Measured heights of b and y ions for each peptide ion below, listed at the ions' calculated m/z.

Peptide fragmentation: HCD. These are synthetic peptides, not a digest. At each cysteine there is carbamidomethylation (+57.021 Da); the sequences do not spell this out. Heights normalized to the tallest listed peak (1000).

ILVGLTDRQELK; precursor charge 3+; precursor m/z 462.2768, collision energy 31
147.113 ... 276 y1+
227.175 ... 271 b2+
260.197 ... 215 y2+
337.203 ... 14 y5++
445.241 ... 52 y7++
501.783 ... 84 y8++
530.293 ... 529 y9++
579.828 ... 1000 y10++
636.370 ... 359 y11++
673.399 ... 58 y5+
788.426 ... 45 y6+
889.474 ... 140 y7+

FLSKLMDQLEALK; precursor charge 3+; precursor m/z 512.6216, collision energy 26
147.113 ... 59 y1+
260.197 ... 30 y2+
261.160 ... 147 b2+
287.184 ... 7 y5++
295.189 ... 1 b5++
331.234 ... 54 y3+
348.192 ... 7 b3+
351.213 ... 7 y6++
360.709 ... 1 b6++
408.727 ... 6 y7++
418.223 ... 13 b7++
460.277 ... 114 y4+
474.247 ... 7 y8++
476.287 ... 7 b4+
482.252 ... 17 b8++
530.789 ... 5 y9++
538.794 ... 8 b9++
573.361 ... 111 y5+
589.371 ... 15 b5+
594.836 ... 53 y10++
603.315 ... 7 b10++
638.352 ... 1000 y11++
694.895 ... 280 y12++
701.419 ... 87 y6+
720.411 ... 14 b6+
816.446 ... 88 y7+
835.438 ... 20 b7+
947.487 ... 93 y8+
963.497 ... 27 b8+
1060.571 ... 114 y9+
1076.581 ... 2 b9+
1276.661 ... 2 b11+

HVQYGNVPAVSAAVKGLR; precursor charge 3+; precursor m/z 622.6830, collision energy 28
175.119 ... 71 y1+
237.135 ... 535 b2+
237.163 ... 19 y4++
286.698 ... 14 y5++
288.203 ... 14 y2+
293.143 ... 34 b5++
322.216 ... 59 y6++
345.224 ... 160 y3+
350.164 ... 100 b6++
357.735 ... 66 y7++
365.193 ... 101 b3+
399.698 ... 202 b7++
401.251 ... 179 y8++
448.225 ... 158 b8++
450.785 ... 183 y9++
473.319 ... 176 y4+
483.743 ... 114 b9++
486.303 ... 35 y10++
528.257 ... 83 b4+
533.277 ... 75 b10++
534.830 ... 983 y11++
572.388 ... 199 y5+
576.793 ... 56 b11++
584.364 ... 74 y12++
585.278 ... 61 b5+
643.425 ... 331 y6+
647.831 ... 33 b13++
669.896 ... 123 y14++
699.321 ... 605 b6+
714.462 ... 269 y7+
751.428 ... 185 y15++
798.389 ... 1000 b7+
801.494 ... 776 y8+
815.457 ... 407 y16++
846.465 ... 14 b17++
864.991 ... 116 y17++
900.562 ... 222 y9+
966.479 ... 327 b9+
971.600 ... 215 y10+
1065.548 ... 54 b10+
1068.652 ... 795 y11+
1167.721 ... 13 y12+

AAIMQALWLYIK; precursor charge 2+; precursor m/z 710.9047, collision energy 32
143.081 ... 173 b2+
147.113 ... 323 y1+
256.166 ... 1000 b3+
260.197 ... 275 y2+
387.206 ... 102 b4+
423.260 ... 508 y3+
515.265 ... 75 b5+
517.805 ... 16 y8++
536.344 ... 459 y4+
583.326 ... 66 y9++
586.302 ... 114 b6+
699.386 ... 44 b7+
722.424 ... 567 y5+
835.508 ... 464 y6+
885.465 ... 50 b8+
906.545 ... 823 y7+
998.549 ... 30 b9+
1034.603 ... 693 y8+
1165.644 ... 729 y9+
1278.728 ... 82 y10+

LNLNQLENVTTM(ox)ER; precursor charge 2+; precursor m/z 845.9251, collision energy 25
175.119 ... 105 y1+
228.134 ... 603 b2+
304.162 ... 104 y2+
341.218 ... 176 b3+
451.197 ... 123 y3+
455.261 ... 178 b4+
552.245 ... 304 y4+
583.320 ... 262 b5+
653.292 ... 878 y5+
675.820 ... 86 y11++
696.404 ... 180 b6+
732.362 ... 241 y12++
752.361 ... 214 y6+
789.383 ... 70 y13++
825.446 ... 78 b7+
866.404 ... 666 y7+
939.489 ... 30 b8+
995.446 ... 1000 y8+
1038.558 ... 185 b9+
1108.530 ... 767 y9+
1139.605 ... 35 b10+
1236.589 ... 337 y10+
1350.632 ... 448 y11+
1463.716 ... 69 y12+

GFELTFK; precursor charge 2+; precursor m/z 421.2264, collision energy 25
147.113 ... 53 y1+
205.097 ... 298 b2+
294.181 ... 98 y2+
319.181 ... 3 y5++
334.140 ... 60 b3+
392.716 ... 82 y6++
395.229 ... 146 y3+
447.224 ... 4 b4+
508.313 ... 270 y4+
548.271 ... 4 b5+
637.356 ... 1000 y5+
784.424 ... 4 y6+

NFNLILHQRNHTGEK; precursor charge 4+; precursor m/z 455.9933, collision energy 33
147.113 ... 378 y1+
262.119 ... 216 b2+
286.145 ... 24 y5++
333.177 ... 202 y3+
369.520 ... 283 y9+++
376.162 ... 50 b3+
407.215 ... 396 y10+++
421.217 ... 45 y7++
434.225 ... 223 y4+
444.909 ... 213 y11+++
482.604 ... 251 y12+++
485.247 ... 267 y8++
489.246 ... 27 b4+
520.618 ... 46 y13+++
553.776 ... 646 y9++
571.283 ... 58 y5+
610.318 ... 1000 y10++
666.860 ... 608 y11++
685.326 ... 44 y6+
723.402 ... 180 y12++
780.424 ... 76 y13++
841.427 ... 71 y7+
969.486 ... 74 y8+
1106.545 ... 31 y9+

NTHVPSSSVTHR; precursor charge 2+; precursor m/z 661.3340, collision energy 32
175.119 ... 33 y1+
353.157 ... 384 b3+
452.225 ... 232 b4+
553.789 ... 56 y10++
599.326 ... 20 y5+
773.390 ... 30 y7+
870.443 ... 1000 y8+
969.511 ... 115 y9+
1106.570 ... 22 y10+